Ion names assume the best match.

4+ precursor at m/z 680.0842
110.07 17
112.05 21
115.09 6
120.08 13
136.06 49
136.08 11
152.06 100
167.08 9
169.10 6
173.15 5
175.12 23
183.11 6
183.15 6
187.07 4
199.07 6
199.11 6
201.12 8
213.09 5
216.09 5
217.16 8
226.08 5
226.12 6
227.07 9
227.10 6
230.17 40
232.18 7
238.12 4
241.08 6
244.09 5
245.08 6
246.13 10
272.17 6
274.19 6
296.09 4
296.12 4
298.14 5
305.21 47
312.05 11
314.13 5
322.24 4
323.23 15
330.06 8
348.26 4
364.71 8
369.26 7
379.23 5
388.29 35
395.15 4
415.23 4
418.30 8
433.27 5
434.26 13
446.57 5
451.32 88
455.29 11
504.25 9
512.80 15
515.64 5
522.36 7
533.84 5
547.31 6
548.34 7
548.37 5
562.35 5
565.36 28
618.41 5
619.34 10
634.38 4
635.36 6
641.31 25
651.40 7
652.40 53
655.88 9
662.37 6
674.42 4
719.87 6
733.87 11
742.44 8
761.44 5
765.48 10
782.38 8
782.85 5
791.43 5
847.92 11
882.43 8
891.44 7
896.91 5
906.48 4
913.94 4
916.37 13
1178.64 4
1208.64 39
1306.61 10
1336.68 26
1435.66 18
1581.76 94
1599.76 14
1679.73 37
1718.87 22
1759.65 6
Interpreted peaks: y1 +K[TMTpro] = 451.32 | y2 +N = 565.36 | y3 +S = 652.40 | y4 +I = 765.48 | b1^2 +[TMTpro]-K[TMTpro] = 369.26 | b3^2 +GD = 455.29 | b4^2 +D = 512.80 | b6 +S[Phospho]D = 1306.61 | b7 +E = 1435.66 | b8^2 +E = 782.85 | b9 +D = 1679.73 | b10^2 +L = 896.91 | y2-NH3 = 548.34 | y3-H2O = 634.38 | y3-NH3 = 635.36 | b5-H3PO4^2 = 547.31 | b6-H3PO4 = 1208.64 | b8-H3PO4^2 = 733.87 | b9-H3PO4 = 1581.76 | b10-H3PO4^2 = 847.92 | tag ion = 305.21
Rank 1: [TMTpro]-K[TMTpro]GDDS[Phospho]DEEDLC[Carbamidomethyl]ISNK[TMTpro] [confident]
Chemical formula: C91[13C]21H185N22[15N]6O44PS; Error: -0.3 ppm; Bond coverage: 12 of 14; Precursor neutral mass: 2716.308 Da; Residues whose order the peaks leave open: G2-D3, S5-D6

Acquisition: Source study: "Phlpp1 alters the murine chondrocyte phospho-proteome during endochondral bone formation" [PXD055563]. Source organism: Mus musculus. Experimental condition: material: chondrocytes; extract: phosphopeptide enriched (Fe-NTA); fraction: 06. Enzymatic digestion was performed using trypsin. Analysis was carried out on Orbitrap Fusion Lumos.